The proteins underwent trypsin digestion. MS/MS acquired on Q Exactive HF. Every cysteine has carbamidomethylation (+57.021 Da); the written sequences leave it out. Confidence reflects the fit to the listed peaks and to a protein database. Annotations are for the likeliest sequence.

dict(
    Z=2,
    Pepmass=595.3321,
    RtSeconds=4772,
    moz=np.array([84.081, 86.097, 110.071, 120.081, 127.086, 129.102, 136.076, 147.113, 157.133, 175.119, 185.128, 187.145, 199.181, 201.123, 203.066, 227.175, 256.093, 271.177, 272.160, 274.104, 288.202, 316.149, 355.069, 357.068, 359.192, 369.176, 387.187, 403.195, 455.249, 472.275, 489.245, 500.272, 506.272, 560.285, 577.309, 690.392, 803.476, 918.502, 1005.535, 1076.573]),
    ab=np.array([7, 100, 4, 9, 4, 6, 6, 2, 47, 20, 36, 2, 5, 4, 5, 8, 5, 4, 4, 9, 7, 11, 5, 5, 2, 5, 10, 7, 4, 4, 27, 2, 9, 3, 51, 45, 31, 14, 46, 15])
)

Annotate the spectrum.
m/z 175.119: y1 +R
m/z 288.202: y2 +I
m/z 506.272: y3 +W[Dioxidation]
m/z 577.309: y4 +A
m/z 690.392: y5 +L
m/z 803.476: y6 +L
m/z 918.502: y7 +D
m/z 1005.535: y8 +S
m/z 1076.573: y9 +A
m/z 185.128: b2 +LA
m/z 272.160: b3 +S
m/z 387.187: b4 +D
m/z 500.272: b5 +L
m/z 271.177: y2-NH3
m/z 489.245: y3-NH3
m/z 560.285: y4-NH3
m/z 369.176: b4-H2O
m/z 157.133: a2
m/z 359.192: a4
m/z 472.275: a5
m/z 199.181: int. LL-CO
m/z 203.066: int. SD
m/z 227.175: int. LL
m/z 256.093: int. ASD-H2O
m/z 274.104: int. ASD
m/z 316.149: int. SDL
m/z 403.195: int. LAW[Dioxidation]
m/z 86.097: immonium L/I

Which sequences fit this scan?
LASDLLAW[Dioxidation]IR
Estimated confidence: 0.90